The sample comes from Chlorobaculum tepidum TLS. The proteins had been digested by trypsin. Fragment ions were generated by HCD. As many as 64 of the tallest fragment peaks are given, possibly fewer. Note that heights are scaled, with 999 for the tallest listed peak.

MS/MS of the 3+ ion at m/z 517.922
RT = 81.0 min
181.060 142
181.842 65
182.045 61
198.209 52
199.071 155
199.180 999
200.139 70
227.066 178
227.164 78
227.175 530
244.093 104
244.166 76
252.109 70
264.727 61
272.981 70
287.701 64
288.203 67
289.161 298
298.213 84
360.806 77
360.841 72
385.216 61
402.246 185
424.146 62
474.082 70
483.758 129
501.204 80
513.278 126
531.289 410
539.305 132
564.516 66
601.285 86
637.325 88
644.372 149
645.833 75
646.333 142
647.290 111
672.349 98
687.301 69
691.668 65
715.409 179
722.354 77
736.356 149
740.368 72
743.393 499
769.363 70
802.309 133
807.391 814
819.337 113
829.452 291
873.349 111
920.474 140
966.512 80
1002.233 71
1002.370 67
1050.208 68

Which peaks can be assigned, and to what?
b2-H2O 227.066 | y2 288.203 | y3-NH3 385.216 | y3 402.246 | y8++ 483.758 | y4-H2O 513.278 | y4 531.289 | y5 644.372 | y11-NH3++ 645.833 | y6 715.409 | b7-H2O 819.337 | y7 829.452 | y8 966.512

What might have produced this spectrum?
EDQNVHNALENLR
Confidence: confident
Probable second peptide in the scan: LLAVDM[Oxidation]VEK, 2+, precursor 517.28. Ions: b2 227.175 | b3 298.213 | y6 736.356 | y7 807.391 | y8 920.474